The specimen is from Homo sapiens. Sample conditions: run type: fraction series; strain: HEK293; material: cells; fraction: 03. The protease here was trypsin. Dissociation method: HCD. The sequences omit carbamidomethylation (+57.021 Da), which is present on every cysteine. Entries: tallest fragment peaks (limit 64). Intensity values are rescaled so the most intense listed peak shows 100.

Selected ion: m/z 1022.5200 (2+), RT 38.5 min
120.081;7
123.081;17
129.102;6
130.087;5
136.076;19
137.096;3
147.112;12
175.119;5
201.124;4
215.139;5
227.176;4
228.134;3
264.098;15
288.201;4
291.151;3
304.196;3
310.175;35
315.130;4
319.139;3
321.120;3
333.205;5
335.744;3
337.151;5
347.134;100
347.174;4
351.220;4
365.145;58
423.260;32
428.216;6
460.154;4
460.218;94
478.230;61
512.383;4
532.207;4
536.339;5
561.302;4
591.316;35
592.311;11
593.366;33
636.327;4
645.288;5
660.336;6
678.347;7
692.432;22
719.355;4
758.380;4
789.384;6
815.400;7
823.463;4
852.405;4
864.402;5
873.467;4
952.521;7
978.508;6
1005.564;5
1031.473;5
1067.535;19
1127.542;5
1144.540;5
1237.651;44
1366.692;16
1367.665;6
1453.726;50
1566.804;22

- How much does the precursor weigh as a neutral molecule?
  (m/z − 1.00728) × 2 = 2043.025 Da.

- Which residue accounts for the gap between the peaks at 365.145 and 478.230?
  Between the peaks lies a gap of 113.085, matching leucine or isoleucine (L/I), for which the residue mass is 113.084.

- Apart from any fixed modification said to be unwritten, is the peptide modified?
  Yes, the peptide carries carbamylation on the N-terminus.

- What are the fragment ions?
  129.10 y1-H2O | 130.09 y1-NH3 | 136.08 Imm-Y | 147.11 y1 | 201.12 internal LS | 215.14 internal TL | 227.18 internal LL | 264.10 b2 | 310.18 y2 | 337.15 a3 | 347.13 b3-H2O | 365.15 b3 | 423.26 y3 | 460.22 b4-H2O | 478.23 b4 | 536.34 y4 | 591.32 b5 | 593.37 y5 | 660.34 b6-H2O | 678.35 b6 | 692.43 y6 | 789.38 b7-H2O | 823.46 y7 | 864.40 b8 | 952.52 y8 | 1067.54 y9 | 1237.65 y11 | 1366.69 y12 | 1453.73 y13 | 1566.80 y14

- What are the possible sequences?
  [+43.0058]-GYTLLSEGIDEMVGIIYK
Certainty: very high, 99%

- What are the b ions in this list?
  b2, b3, b4, b5, b6 and b8.

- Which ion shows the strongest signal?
  The peak at m/z 347.134 belongs to b3-H2O, i.e. the first 3 residues (GYT), charge 1+ after loss of water.